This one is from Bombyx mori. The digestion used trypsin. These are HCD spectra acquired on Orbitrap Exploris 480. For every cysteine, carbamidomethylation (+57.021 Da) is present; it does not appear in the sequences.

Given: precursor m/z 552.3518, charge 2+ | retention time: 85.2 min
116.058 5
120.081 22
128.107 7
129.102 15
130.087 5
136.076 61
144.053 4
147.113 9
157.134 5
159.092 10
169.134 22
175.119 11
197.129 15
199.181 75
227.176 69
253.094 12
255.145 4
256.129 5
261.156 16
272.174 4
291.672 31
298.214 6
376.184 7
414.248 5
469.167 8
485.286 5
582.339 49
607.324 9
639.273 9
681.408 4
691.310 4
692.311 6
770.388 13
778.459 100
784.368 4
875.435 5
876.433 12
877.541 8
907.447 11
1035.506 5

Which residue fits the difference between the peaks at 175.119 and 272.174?
The residue mass of proline (P) is 97.053, which matches the gap of 97.055.

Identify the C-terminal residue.
R, arginine.

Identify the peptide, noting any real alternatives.
- LLVPVPAAAPR	99%

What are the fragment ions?
169.134 -> VP-CO internal, 175.119 -> y1, 197.129 -> VP internal, 199.181 -> a2, 227.176 -> b2, 255.145 -> y2-NH3, 272.174 -> y2, 291.672 -> y6 2+, 414.248 -> y4, 485.286 -> y5, 582.339 -> y6, 681.408 -> y7, 778.459 -> y8
Probable co-eluting peptide: DHTDIGYPSALQHYMTTVR (4+, m/z 552.02): 253.094 -> b2, 469.167 -> b4, 607.324 -> y5, 639.273 -> b6, 770.388 -> y6, 907.447 -> y7, 1035.506 -> y8